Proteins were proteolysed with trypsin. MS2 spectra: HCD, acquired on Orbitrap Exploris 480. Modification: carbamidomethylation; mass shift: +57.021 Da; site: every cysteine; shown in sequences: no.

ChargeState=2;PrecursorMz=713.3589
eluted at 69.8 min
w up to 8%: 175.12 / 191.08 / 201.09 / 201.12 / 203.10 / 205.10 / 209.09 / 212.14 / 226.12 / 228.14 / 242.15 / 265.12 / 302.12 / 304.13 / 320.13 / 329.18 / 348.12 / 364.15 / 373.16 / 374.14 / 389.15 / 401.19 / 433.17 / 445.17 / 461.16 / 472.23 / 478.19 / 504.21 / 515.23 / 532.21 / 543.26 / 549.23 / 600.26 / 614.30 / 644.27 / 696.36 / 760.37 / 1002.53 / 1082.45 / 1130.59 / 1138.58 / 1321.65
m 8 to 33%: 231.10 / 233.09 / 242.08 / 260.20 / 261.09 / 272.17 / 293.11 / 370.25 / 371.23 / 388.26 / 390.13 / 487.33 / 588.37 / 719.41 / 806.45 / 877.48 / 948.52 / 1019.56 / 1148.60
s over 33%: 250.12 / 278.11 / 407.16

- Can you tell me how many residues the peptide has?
  The peptide has 13 residues.

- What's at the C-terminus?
  Residue: lysine (K).

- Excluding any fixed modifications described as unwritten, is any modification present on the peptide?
  The answer is no.

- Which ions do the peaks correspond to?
  260.20 y2 +LK | 388.26 y3 +Q | 588.37 y5 +TV | 719.41 y6 +M | 806.45 y7 +S | 877.48 y8 +A | 948.52 y9 +A | 1019.56 y10 +A | 1148.60 y11 +E | 278.11 b2 +NY | 407.16 b3 +E | 478.19 b4 +A | 549.23 b5 +A | 370.25 y3-H2O | 371.23 y3-NH3 | 1002.53 y10-NH3 | 1130.59 y11-H2O | 261.09 b2-NH3 | 389.15 b3-H2O | 390.13 b3-NH3 | 461.16 b4-NH3 | 532.21 b5-NH3 | 250.12 a2 | 201.09 int EA | 201.12 int TV | 228.14 int VQ | 242.15 int QL | 265.12 int YE-CO | 293.11 int YE | 302.12 int SMT-H2O | 320.13 int SMT | 329.18 int TVQ | 364.15 int YEA

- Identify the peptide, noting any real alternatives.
  NYEAAASMTVQLK
Confidence: secure, 99%
Runners-up: n/a

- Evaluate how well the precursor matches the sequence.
  Since the calculated m/z is 713.3558, the error works out to +4.4 ppm.

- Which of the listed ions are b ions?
  b2, b3, b4 and b5.